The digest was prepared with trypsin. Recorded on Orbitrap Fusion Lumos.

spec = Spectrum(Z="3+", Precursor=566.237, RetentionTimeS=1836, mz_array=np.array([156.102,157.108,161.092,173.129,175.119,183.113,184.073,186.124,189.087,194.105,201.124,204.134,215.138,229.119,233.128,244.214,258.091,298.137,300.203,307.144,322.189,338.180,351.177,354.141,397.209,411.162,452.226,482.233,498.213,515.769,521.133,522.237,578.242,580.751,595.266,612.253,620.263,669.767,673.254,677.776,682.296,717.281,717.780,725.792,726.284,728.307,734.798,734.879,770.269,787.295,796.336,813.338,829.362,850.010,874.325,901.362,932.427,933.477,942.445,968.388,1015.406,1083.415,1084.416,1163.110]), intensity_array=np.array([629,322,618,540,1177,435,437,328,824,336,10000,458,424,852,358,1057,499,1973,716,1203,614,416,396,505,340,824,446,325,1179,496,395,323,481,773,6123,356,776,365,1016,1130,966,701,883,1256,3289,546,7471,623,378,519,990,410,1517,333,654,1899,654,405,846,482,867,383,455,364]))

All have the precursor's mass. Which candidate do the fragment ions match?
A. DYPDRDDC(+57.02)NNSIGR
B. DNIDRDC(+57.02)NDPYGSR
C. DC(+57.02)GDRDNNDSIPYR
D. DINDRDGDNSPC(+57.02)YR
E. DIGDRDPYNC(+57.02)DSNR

Answer: D
The counts of b and y ions that match are 1 for A, 6 for B, 2 for C, 15 for D and 4 for E.

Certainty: 99%
Assigned peaks:
157.11: y1-H2O
175.12: y1
201.12: a2
229.12: b2
258.09: PC(+57.02) internal
298.14: y4++
338.18: y2
498.21: y3
578.24: y4-NH3
595.27: y4
620.26: y10++
677.78: y11++
682.30: y5
725.79: y12-H2O++
726.28: y12-NH3++
734.80: y12++
796.34: y6
901.36: b8
968.39: y8
1015.41: b9
1083.42: y9
1084.42: y9 iso1